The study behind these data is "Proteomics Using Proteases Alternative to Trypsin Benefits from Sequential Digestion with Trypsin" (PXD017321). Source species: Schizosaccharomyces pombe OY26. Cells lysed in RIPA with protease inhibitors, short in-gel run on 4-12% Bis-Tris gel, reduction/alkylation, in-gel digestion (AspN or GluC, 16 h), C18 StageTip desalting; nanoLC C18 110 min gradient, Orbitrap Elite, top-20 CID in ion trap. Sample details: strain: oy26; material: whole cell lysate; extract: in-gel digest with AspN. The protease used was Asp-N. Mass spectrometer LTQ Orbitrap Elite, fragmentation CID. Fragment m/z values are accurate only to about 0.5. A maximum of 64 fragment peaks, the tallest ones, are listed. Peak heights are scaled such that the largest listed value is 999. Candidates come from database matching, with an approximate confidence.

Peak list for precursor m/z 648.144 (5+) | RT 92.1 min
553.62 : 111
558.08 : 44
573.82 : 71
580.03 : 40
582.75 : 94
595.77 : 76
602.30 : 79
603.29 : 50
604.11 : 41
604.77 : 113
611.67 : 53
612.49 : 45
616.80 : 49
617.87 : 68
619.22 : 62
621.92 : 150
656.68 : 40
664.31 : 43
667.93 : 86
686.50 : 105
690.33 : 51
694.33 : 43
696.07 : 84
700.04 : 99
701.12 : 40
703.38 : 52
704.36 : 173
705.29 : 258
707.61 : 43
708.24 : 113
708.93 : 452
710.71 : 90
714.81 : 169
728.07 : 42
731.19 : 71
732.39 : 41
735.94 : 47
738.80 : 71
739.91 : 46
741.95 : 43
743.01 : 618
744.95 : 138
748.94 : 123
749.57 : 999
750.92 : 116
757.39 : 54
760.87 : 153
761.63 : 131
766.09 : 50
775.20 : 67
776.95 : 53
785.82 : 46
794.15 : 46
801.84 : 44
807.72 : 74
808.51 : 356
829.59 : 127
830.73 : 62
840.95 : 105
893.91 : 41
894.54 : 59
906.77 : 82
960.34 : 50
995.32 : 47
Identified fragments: 553.62 y14^3 | 602.30 y5 | 704.36 y12^2 | 743.01 b20^3 | 829.59 y14^2
Peptide call: DKYGIGRVVEMAMEHINPGKRRPVHLSF
Conf.: 0.90
Mods: none; Theoretical neutral mass: 3235.6859 Da; Cleavages seen: 4 of 27; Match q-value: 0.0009; Protein match: Arginase (aru1, Q10066); Residues: 219-246; Organism: Schizosaccharomyces pombe; Measured neutral mass: 3235.684 Da; Residues whose order the peaks leave open: D1-E14, H15-I16, N17-K20, R21-P23, V24-F28